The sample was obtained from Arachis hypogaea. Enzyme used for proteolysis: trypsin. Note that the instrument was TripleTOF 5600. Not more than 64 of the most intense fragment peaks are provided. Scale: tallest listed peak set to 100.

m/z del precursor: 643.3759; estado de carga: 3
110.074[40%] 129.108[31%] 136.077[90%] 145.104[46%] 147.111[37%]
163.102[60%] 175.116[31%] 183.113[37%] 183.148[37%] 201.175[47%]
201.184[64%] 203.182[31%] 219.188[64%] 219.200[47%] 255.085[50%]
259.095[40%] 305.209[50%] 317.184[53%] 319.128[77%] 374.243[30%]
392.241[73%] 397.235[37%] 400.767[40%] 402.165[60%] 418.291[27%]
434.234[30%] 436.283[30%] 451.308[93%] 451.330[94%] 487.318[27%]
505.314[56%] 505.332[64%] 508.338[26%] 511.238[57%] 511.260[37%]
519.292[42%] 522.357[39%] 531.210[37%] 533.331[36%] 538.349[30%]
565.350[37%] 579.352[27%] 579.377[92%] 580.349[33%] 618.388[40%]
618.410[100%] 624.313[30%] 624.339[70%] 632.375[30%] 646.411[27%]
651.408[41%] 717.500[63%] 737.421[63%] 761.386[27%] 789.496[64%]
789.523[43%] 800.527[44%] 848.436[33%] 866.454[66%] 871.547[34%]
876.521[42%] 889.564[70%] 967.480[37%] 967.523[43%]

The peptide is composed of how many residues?
13 residues long.

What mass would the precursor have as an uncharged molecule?
The value is 1927.106 Da, the product of (m/z − 1.00728) and 3.

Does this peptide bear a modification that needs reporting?
Yes. Present: an iTRAQ 8-plex tag on the N-terminus and an iTRAQ 8-plex tag on K13.

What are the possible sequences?
(itraq8)-SIIVTAYSPLGAK(itraq8) - very high

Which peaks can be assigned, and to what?
b3 at 618.410; y1 at 451.308; y3 at 579.377; imm Y at 136.077; b1 at 392.241; b6 at 889.564; b2 at 505.332; b4 at 717.500; whole tag at 305.209; b5-H2O at 800.527; y5 at 789.523; y6 at 876.521; y2 at 522.357; b6-H2O at 871.547; b2-H2O at 487.318

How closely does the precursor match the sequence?
The calculated m/z comes out at 643.3941, for an error of -28.2 ppm.